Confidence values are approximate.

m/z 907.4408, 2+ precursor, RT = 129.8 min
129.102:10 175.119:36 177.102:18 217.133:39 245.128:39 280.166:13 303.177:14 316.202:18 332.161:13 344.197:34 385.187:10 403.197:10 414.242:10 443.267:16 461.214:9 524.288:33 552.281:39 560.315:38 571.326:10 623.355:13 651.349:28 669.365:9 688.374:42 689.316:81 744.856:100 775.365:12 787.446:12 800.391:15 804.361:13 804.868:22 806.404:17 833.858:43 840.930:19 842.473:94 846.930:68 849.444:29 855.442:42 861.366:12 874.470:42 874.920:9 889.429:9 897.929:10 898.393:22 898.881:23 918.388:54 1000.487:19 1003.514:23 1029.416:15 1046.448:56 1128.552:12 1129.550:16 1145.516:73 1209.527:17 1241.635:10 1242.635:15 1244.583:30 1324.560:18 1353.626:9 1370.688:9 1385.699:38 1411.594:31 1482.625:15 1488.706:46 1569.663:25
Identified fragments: [(175.119, "y_1 +R"), (689.316, "y_6"), (861.366, "y_8 +GD"), (918.388, "y_9 +G"), (1046.448, "y_10 +Q"), (1145.516, "y_11 +V"), (1244.583, "y_12 +V"), (1488.706, "y_14 +PF"), (744.856, "y_14++"), (669.365, "b_6"), (1029.416, "y_10-NH3"), (552.281, "b_5-H2O"), (651.349, "b_6-H2O"), (344.197, "internal VPF"), (443.267, "internal VPFV"), (571.326, "internal PFVVQ")]
Possible identities:
1. EPVPFVVQGGDPQSSDR	99%
Precursor error: +1.5 ppm
Bonds covered: 8 of 16
Order not fixed by the main ion series: E1-V3, P4-F5, G10-D11, P12-D16

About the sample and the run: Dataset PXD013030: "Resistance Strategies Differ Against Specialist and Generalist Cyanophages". Recorded for this sample: organism: Synechococcus; treatment: uninfected. The proteins underwent trypsin digestion. Instrument: Q Exactive (fragmentation by HCD).